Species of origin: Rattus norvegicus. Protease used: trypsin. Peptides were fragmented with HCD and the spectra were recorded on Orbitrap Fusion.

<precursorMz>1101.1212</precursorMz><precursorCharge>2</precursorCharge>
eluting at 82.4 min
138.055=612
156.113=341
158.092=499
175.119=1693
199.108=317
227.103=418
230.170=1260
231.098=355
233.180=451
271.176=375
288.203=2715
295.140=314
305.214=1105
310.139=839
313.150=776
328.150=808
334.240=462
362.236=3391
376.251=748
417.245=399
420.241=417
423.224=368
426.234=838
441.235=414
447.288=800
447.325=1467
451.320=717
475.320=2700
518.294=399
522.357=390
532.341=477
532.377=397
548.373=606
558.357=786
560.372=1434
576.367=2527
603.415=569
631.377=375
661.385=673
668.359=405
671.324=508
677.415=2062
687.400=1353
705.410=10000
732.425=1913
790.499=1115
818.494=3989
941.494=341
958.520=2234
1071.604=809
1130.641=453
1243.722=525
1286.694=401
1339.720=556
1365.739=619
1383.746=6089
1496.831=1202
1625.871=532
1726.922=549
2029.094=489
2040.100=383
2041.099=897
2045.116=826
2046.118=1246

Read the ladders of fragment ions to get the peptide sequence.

The uncharged mass of the precursor at m/z 1101.1212 (2+) is 2200.228 Da.

y ladder as read from the C-terminus, with water plus a proton (19.018) as the base:
y1 175.119: +156.101 = R
y2 288.203: +113.084 = L/I
y3 417.245: +129.042 = E
y4 518.294: +101.049 = T
y5 631.377: +113.083 = L/I
y6 732.425: +101.048 = T
y8 958.520: +226.095 = a gap that could be E + P
y9 1071.604: +113.084 = L/I
y11 1286.694: +215.090 = a gap that could be N + T, or Q + S
y12 1383.746: +97.052 = P
y13 1496.831: +113.085 = L/I
y14 1625.871: +129.040 = E
y15 1726.922: +101.051 = T
MH+ exceeds the last y ion by 474.31, corresponding to a gap that could be A + V, or G + L/I, after taking off the terminal +304.21

Beginning at a proton (1.007), read the b ions from the N-terminus:
b1 362.236: +361.229 = G with the terminal +304.21
b2 475.320: +113.084 = L/I
b3 576.367: +101.047 = T
b4 705.410: +129.043 = E
b5 818.494: +113.084 = L/I
b? 1130.641: +312.147 = an unassigned stretch
b? 1243.722: +113.081 = L/I

Together the steps give (tmtpro)-GLTELP(215.090 Da)L(226.095 Da)TLTELR, with each open stretch written as its mass. Mass does not tell L from I, so L stands for either.

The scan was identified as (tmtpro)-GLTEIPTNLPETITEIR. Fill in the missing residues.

215.090 = TN (calculated 215.091)
226.095 = PE (calculated 226.095)
The whole peptide comes to 2200.228 Da, against 2200.228 measured.

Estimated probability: 99%
Ions assigned: y1-17 at 158.092 | y1 at 175.119 | internal PT at 199.108 | internal PE at 227.103 | internal TE at 231.098 | y2-17 at 271.176 | y2 at 288.203 | internal PTN-18 at 295.140 | tag ion at 305.214 | internal PET-18 at 310.139 | internal PTN at 313.150 | internal PET at 328.150 | a1 at 334.240 | b1 at 362.236 | y3 at 417.245 | internal IPTN at 426.234 | internal TEIP at 441.235 | a2 at 447.325 | b2 at 475.320 | y4 at 518.294 | a3 at 548.373 | b3-18 at 558.357 | b3 at 576.367 | y5 at 631.377 | internal PETITE at 671.324 | a4 at 677.415 | b4-18 at 687.400 | b4 at 705.410 | y6 at 732.425 | a5 at 790.499 | b5 at 818.494 | y8-17 at 941.494 | y8 at 958.520 | y9 at 1071.604 | b8 at 1130.641 | b9 at 1243.722 | y11 at 1286.694 | y12-18 at 1365.739 | y12 at 1383.746 | y13 at 1496.831 | y14 at 1625.871 | y15 at 1726.922